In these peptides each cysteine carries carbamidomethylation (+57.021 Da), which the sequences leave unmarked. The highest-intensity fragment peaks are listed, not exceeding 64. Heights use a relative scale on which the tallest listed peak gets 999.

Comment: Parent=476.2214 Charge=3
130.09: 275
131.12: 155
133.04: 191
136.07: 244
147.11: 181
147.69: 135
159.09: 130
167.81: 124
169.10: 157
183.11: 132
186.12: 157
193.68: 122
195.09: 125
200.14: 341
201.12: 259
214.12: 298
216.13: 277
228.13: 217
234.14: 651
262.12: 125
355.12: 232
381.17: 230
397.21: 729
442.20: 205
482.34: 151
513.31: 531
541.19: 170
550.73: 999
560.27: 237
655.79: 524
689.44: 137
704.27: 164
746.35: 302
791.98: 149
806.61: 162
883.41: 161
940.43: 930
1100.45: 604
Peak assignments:
y1-NH3: 130.09
C(cam) immonium: 133.04
Y immonium: 136.07
y1: 147.11
W immonium: 159.09
a2: 186.12
internal GH: 195.09
internal NL-CO: 200.14
b2: 214.12
y2-H2O: 216.13
internal NL: 228.13
y2: 234.14
internal CGH: 355.12
internal GHW: 381.17
y3: 397.21
y6++: 442.20
internal CGHW: 541.19
y8++: 550.73
y4: 560.27
y10-NH3++: 655.79
y5: 746.35
y6: 883.41
y7: 940.43
y8: 1100.45
Interpretation: VNLCGHWYYSK
Confidence: 99%
Calculated mass: 1425.6500 Da; Error: -5.3 ppm; Explained intensity: 77%; Backbone bonds with an ion: 9 of 10; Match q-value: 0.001; Taxon: Mus musculus; Measured neutral mass: 1425.642 Da; Residues whose order the peaks leave open: V1-N2

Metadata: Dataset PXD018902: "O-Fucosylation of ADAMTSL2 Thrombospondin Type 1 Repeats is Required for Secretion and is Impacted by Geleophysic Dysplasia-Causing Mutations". Source species: Mus musculus. Experimental condition: strain: HEK293T (expression host); material: purified recombinant ADAMTSL2-Myc-6xHis protein. Enzyme used for proteolysis: trypsin. The instrument was Q Exactive, and the fragmentation method was HCD.